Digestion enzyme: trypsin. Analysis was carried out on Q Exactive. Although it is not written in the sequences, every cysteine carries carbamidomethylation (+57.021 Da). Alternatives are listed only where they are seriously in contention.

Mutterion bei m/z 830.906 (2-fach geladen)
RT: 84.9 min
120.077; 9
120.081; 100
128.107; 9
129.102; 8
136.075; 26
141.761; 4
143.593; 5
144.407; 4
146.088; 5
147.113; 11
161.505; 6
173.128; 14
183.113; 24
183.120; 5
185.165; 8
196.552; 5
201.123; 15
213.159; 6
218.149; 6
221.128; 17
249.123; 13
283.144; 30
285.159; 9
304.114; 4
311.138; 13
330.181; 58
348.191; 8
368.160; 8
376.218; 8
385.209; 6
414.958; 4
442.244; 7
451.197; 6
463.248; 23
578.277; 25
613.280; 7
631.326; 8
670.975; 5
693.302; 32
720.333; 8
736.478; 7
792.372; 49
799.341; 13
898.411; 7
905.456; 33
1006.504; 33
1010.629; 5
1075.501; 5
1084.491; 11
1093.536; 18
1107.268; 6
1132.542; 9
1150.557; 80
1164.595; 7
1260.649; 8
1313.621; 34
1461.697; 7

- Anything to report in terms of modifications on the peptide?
  Yes. Modification list: deamidation on N11.

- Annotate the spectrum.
  y1 +K: 147.113
y2 +A: 218.149
y4 +SA: 376.218
y5 +S: 463.248
y6 +N[Deamidated]: 578.277
y7 +D: 693.302
y8 +V: 792.372
y9 +L: 905.456
y10 +T: 1006.504
y11 +S: 1093.536
y12 +G: 1150.557
y13 +Y: 1313.621
b2 +VT: 201.123
b3 +F: 348.191
y1-H2O: 129.102
y12-H2O: 1132.542
b2-H2O: 183.113
b3-H2O: 330.181
a2: 173.128
int. LV-CO: 185.165
int. LV: 213.159
int. TF-CO: 221.128
int. TF: 249.123
int. FY-CO: 283.144
int. FY: 311.138
int. FYG: 368.160
immonium F: 120.081
immonium Y: 136.075

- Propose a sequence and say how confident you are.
  VTFYGSTLVDN[Deamidated]SSAAK
Probability correct: 99%
Alternatives: none close

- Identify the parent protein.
  Aldehyde dehydrogenase 1 family member L1 (ALDH1L1, A0A671UEE5), residues 262 to 277.

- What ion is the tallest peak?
  m/z 120.081, ion immonium F, the immonium ion of phenylalanine.